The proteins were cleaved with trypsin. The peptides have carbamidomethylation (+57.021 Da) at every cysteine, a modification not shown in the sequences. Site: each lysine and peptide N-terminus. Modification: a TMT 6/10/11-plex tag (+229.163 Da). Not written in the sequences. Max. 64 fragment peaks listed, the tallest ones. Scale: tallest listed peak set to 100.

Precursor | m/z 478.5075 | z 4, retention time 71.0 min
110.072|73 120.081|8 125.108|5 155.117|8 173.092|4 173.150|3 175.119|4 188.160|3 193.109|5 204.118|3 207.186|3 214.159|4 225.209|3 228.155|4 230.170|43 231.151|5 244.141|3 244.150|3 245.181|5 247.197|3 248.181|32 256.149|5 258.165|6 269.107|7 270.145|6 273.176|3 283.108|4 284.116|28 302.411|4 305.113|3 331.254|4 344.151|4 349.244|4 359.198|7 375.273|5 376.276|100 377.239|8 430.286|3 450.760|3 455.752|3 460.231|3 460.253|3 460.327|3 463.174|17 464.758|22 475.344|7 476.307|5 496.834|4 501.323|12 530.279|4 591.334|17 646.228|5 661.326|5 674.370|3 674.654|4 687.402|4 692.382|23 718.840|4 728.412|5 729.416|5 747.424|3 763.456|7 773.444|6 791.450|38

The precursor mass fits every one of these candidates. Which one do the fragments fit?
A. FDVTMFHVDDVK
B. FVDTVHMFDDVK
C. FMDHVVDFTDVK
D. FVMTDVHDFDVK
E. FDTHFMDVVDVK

B, that is, FVDTVHMFDDVK. b and y ions matched to peaks: 7 for A, 11 for B, 5 for C, 7 for D and 6 for E.

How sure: 99%
Labelled peaks: y(1) at 376.276, y(2) at 475.344, b(1) at 377.239, b(2) at 476.307, b(3) at 591.334, b(4) at 692.382, b(5) at 791.450, b(6)²⁺ at 464.758, b(7)²⁺ at 530.279, b(9)²⁺ at 661.326, b(10)²⁺ at 718.840, b(4)-H2O at 674.370, b(5)-H2O at 773.444, b(6)-H2O²⁺ at 455.752, a(1) at 349.244, a(5) at 763.456, int(HM) at 269.107, imm. H at 110.072, imm. F at 120.081, tag ion at 230.170